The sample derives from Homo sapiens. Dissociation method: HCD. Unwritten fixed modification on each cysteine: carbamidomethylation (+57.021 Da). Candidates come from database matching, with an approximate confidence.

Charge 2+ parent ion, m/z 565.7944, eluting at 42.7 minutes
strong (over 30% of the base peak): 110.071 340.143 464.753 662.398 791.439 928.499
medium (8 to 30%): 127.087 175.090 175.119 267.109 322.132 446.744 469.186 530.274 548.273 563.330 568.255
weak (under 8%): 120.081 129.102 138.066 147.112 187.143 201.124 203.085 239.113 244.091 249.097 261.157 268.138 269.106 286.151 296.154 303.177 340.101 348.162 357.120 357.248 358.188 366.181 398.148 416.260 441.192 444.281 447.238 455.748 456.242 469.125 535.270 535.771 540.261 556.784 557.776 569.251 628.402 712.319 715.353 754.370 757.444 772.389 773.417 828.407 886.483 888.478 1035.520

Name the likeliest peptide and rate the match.
AMHEVFLQR 0.99

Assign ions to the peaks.
175.119: y1
303.177: y2
416.260: y3
563.330: y4
662.398: y5
791.439: y6
928.499: y7
464.753: y7++
530.274: y8++
203.085: b2
340.143: b3
469.186: b4
568.255: b5
828.407: b7
286.151: y2-NH3
455.748: y7-H2O++
456.242: y7-NH3++
322.132: b3-H2O
175.090: a2
441.192: a4
540.261: a5
556.784: p-H2O++
239.113: internal HE-CO
249.097: internal HE-H2O
261.157: internal FL
267.109: internal HE
269.106: internal MH
398.148: internal MHE
110.071: Imm-H
120.081: Imm-F

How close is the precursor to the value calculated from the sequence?
The calculated m/z comes out at 565.7924, for an error of +3.5 ppm.

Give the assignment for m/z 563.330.
m/z 563.330 is y4: the last 4 residues (FLQR), charge 1+.

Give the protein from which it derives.
Sorting nexin-32 (SNX32, Q86XE0), residues 136 to 144.

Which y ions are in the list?
y1, y2, y3, y4, y5, y6, y7 and y8.